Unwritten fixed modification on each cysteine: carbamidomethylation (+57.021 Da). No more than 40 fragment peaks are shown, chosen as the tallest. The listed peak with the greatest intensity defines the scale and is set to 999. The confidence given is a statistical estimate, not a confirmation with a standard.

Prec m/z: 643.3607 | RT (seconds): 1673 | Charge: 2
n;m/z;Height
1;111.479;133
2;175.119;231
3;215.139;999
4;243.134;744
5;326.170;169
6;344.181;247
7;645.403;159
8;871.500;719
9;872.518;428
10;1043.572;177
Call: LETAPEKLTQR
Confidence in the match: 0.99
Mods: none
Monoisotopic mass: 1284.7038 Da
Precursor mass error: +2.4 ppm
Share of listed intensity explained: 82%
Backbone bonds with an ion: 5 of 10
Precursor neutral mass: 1284.707 Da
Explained peaks: 175.119 -> y1, 645.403 -> y5, 871.500 -> y7, 243.134 -> b2, 344.181 -> b3, 326.170 -> b3-H2O, 215.139 -> a2

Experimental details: The biological source of the sample is Microbacterium sp. LEw-1055. Recorded for this sample: strain: Viu22. The peptides come from proteins digested with trypsin. Mass spectrometer: Q Exactive HF.